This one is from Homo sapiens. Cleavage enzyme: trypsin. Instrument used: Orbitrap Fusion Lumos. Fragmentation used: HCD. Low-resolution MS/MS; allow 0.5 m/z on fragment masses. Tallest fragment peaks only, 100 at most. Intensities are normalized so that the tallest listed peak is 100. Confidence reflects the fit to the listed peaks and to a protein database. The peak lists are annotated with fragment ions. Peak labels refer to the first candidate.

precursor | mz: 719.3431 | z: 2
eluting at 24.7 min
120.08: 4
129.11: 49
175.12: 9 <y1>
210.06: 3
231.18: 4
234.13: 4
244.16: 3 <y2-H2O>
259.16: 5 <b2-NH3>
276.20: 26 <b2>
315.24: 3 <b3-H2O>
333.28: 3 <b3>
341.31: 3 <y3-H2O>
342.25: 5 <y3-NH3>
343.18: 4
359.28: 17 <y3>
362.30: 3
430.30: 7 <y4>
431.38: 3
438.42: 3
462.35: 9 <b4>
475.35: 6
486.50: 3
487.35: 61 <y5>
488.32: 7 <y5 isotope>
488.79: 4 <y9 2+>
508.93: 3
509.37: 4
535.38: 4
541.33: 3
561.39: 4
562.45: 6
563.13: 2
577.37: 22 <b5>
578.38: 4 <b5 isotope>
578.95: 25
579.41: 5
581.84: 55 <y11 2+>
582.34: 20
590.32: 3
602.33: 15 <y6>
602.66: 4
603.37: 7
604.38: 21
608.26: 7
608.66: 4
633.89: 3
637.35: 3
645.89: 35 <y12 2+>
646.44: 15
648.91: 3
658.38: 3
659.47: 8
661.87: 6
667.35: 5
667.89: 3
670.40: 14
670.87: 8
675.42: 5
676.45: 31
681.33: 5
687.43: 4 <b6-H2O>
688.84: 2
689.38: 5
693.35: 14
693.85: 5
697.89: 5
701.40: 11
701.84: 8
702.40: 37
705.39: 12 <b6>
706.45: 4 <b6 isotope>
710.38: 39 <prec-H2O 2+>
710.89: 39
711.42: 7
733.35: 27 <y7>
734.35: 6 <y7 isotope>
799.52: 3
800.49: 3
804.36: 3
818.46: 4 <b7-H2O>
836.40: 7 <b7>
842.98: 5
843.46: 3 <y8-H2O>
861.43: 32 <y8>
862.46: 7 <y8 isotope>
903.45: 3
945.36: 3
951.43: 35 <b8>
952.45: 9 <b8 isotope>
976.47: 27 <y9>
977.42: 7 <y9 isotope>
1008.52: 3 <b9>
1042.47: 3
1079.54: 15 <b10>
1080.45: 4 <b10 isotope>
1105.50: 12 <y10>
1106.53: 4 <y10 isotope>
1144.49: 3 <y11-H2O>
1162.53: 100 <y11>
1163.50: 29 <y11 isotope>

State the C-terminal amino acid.
Arginine (R).

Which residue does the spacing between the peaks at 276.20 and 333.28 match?
Observed difference: 57.08. Matching residue: glycine (G). Residue mass: 57.02.

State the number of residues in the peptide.
Peptide length = 13 residues.

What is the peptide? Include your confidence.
{"FKGEDKMDGAPSR": "99%"}

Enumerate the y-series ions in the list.
y1, y3, y4, y5, y6, y7, y8, y9, y10, y11 and y12.